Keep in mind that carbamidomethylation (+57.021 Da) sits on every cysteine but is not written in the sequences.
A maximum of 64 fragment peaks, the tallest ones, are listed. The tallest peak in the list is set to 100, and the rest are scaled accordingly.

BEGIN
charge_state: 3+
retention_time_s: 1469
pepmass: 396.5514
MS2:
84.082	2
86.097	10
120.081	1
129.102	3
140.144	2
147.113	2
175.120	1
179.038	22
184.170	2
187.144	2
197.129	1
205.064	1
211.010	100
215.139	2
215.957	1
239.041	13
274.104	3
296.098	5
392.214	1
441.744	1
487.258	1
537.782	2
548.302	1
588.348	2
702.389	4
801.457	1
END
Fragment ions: 147.113 y1; 588.348 y5; 702.389 y6; 801.457 y7; 487.258 y9^2; 537.782 y10^2; 215.139 b2; 129.102 y1-H2O; 197.129 b2-H2O; 187.144 a2; 84.082 K-NH3 immonium; 86.097 L/I immonium
Matches:
* ITGDVNADRVK, probability 90%
Mods: none; Error: +1.5 ppm; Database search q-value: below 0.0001; Protein: Uncharacterized protein (Esi_0159_0052, D7FLE8); Residues: 149-159; Organism: Ectocarpus siliculosus

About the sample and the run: Biological source: Ectocarpus siliculosus. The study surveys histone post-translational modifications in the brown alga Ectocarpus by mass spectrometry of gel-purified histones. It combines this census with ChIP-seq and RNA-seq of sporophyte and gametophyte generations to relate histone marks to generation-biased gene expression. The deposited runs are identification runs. Sample details: strain: Ec32; material: histones from isolated nuclei; extract: acid-extracted histones, SDS-PAGE gel band, protease digest. Digest: trypsin. Note that the data were acquired on Q Exactive HF-X with HCD fragmentation.